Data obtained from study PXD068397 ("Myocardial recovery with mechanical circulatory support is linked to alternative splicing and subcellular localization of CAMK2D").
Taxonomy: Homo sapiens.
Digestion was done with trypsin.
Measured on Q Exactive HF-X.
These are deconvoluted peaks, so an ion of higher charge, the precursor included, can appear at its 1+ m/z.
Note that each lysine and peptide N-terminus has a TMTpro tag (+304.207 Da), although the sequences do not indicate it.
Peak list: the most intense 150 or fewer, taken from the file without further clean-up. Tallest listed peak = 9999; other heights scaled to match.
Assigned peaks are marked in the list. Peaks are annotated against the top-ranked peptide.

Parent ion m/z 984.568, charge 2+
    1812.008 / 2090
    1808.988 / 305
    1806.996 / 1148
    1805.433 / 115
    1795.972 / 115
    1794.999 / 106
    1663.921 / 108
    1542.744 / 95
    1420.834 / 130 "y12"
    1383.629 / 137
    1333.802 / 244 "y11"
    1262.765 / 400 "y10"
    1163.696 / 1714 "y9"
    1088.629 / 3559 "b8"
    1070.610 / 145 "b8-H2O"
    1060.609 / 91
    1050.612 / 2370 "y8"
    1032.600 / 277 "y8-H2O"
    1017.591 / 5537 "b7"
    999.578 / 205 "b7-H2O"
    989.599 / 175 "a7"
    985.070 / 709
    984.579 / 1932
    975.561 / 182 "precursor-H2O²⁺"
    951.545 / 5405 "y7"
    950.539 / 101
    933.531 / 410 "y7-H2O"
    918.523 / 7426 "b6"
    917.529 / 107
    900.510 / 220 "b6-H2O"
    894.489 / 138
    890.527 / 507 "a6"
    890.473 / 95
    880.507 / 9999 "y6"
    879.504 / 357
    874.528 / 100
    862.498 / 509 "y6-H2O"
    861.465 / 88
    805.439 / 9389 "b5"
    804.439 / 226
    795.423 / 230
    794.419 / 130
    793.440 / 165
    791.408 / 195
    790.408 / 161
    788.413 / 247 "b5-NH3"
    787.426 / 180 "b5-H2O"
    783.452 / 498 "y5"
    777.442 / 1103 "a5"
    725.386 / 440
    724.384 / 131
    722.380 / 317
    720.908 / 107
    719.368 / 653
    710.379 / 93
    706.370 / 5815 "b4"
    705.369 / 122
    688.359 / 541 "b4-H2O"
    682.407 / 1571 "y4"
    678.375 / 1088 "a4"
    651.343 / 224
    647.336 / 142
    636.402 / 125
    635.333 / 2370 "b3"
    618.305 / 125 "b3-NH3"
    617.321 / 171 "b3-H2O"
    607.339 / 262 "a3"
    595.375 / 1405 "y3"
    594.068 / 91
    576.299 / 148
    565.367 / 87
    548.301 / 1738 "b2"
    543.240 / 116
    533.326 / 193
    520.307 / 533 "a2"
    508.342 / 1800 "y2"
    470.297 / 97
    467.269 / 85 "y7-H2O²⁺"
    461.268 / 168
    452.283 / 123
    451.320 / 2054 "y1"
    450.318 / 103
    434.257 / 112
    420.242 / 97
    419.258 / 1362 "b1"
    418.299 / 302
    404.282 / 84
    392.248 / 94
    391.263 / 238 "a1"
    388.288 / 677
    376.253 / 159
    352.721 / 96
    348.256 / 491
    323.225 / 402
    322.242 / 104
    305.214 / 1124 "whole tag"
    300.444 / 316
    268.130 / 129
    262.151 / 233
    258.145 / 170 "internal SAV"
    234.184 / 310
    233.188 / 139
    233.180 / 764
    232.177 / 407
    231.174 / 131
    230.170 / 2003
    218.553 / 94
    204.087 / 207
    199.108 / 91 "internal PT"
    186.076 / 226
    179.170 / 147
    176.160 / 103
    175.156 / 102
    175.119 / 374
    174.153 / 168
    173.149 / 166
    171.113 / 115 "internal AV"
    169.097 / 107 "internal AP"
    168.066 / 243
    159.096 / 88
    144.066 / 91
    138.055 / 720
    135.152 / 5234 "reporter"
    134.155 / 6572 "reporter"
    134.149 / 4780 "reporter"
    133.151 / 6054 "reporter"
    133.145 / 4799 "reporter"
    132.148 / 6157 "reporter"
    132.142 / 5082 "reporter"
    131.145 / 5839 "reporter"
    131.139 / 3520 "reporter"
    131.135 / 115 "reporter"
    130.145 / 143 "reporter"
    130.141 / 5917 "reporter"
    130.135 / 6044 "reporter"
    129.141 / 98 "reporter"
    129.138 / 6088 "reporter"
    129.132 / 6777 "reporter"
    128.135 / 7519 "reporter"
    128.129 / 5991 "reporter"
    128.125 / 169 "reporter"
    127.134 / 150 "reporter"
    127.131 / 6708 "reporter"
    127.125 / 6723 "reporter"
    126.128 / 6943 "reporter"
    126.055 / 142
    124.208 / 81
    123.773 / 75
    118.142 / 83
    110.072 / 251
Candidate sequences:
1. NESAVIVAPTSSGK: 0.99
Theoretical neutral mass: 1967.1185 Da
Share of listed intensity explained: 89%
Backbone bonds with an ion: 13 of 13
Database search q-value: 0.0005
Order taken from the database: none